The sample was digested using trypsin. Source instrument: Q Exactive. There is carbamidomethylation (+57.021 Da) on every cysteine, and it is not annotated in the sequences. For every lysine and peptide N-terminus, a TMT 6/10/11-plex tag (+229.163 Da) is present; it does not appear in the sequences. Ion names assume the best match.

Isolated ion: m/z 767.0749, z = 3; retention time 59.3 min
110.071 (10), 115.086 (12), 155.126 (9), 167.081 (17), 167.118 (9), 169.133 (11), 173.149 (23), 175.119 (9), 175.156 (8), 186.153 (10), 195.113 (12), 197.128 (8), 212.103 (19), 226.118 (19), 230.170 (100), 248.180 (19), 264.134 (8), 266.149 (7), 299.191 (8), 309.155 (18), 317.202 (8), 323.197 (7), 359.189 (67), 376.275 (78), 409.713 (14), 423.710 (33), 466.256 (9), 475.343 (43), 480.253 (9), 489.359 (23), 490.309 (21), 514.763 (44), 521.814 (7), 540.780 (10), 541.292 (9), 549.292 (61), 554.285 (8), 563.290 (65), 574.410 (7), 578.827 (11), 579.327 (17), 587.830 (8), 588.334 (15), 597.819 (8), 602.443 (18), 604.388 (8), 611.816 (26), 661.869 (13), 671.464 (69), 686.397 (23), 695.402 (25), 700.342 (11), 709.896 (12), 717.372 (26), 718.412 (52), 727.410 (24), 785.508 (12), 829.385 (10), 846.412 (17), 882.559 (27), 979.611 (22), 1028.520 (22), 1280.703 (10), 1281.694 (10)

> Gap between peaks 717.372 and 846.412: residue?
Here the gap is 129.040, a match for glutamate (E) with its residue mass of 129.043.

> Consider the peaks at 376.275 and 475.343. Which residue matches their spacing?
The match is valine (V): gap 99.068, residue mass 99.068.

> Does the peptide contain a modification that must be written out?
Yes. Modification list: phosphorylation on S7.

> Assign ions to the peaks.
- 376.275: y1
- 475.343: y2
- 574.410: y3
- 671.464: y4
- 785.508: y5
- 882.559: y6
- 979.611: y7
- 490.309: y7^2+
- 727.410: y11^2+
- 317.202: b1
- 717.372: b4
- 359.189: b4^2+
- 846.412: b5
- 423.710: b5^2+
- 480.253: b6^2+
- 700.342: b4-NH3
- 829.385: b5-NH3
- 1028.520: b7-H3PO4
- 514.763: b7-H3PO4^2+
- 563.290: b8-H3PO4^2+
- 611.816: b9-H3PO4^2+
- 167.118: PP-CO internal
- 169.133: PV-CO internal
- 195.113: PP internal
- 197.128: PV internal
- 212.103: PN internal
- 309.155: PPN internal
- 230.170: cleaved tag

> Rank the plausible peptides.
SREDEIS(ph)PPPPNPVVK
How sure: near certain

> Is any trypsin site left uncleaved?
1, located after R2.

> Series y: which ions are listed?
y1, y2, y3, y4, y5, y6, y7 and y11.

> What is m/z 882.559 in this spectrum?
The signal at m/z 882.559 is annotated y6: the last 6 residues (PNPVVK), charge 1+.

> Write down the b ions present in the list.
b1, b4, b5 and b6.